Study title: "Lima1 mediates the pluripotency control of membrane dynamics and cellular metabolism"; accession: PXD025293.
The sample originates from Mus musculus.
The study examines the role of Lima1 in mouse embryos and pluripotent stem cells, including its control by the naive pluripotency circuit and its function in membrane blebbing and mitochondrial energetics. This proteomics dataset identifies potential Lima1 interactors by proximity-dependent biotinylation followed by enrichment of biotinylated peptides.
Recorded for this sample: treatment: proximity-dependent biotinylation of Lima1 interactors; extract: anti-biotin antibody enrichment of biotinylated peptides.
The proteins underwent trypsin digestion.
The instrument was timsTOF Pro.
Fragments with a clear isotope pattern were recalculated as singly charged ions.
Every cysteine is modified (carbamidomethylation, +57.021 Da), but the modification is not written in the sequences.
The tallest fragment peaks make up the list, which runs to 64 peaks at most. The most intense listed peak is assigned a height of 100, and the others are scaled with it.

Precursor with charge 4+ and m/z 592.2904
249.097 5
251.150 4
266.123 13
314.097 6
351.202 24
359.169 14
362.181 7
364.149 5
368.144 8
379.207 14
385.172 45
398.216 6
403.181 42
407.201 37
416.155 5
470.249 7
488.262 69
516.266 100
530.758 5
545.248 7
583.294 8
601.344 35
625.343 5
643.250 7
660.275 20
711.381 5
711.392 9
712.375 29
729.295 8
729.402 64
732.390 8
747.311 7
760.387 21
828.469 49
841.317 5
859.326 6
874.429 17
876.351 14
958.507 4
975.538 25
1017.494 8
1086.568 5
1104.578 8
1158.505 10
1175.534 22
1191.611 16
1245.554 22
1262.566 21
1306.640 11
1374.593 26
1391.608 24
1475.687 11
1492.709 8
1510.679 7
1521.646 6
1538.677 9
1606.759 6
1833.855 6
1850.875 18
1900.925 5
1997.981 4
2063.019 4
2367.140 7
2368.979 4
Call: HQHIPFNWDSEFVQLHFGK (99%)
Modified residues: none | Molecular formula: C112H152N30O28 | Calculated mass: 2365.1392 Da | Mass error: -2.8 ppm | Intensity explained: 82% | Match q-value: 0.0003 | Observed mass: 2365.132 Da | Termini: one end was not made by the enzyme
Labelled peaks: b2-NH3 at 249.10 | HI internal at 251.15 | b2 at 266.12 | y3 at 351.20 | PFN internal at 359.17 | SEF internal at 364.15 | QHI internal at 379.21 | b3-H2O at 385.17 | LHF internal at 398.22 | b3 at 403.18 | NWD internal at 416.16 | y4-H2O at 470.25 | y4 at 488.26 | b4 at 516.27 | b8++ at 530.76 | PFNW internal at 545.25 | y5 at 601.34 | PFNWD internal at 660.28 | y6-NH3 at 712.38 | y6 at 729.40 | a6 at 732.39 | PFNWDS internal at 747.31 | b6 at 760.39 | y7 at 828.47 | b7 at 874.43 | y8-NH3 at 958.51 | y8 at 975.54 | y9-H2O at 1086.57 | y9 at 1104.58 | b9-NH3 at 1158.51 | b9 at 1175.53 | y10 at 1191.61 | b10 at 1262.57 | y11 at 1306.64 | b11-NH3 at 1374.59 | b11 at 1391.61 | y12-NH3 at 1475.69 | y12 at 1492.71 | a12 at 1510.68 | b12-NH3 at 1521.65 | b12 at 1538.68 | y13 at 1606.76 | y15-NH3 at 1833.86 | y15 at 1850.88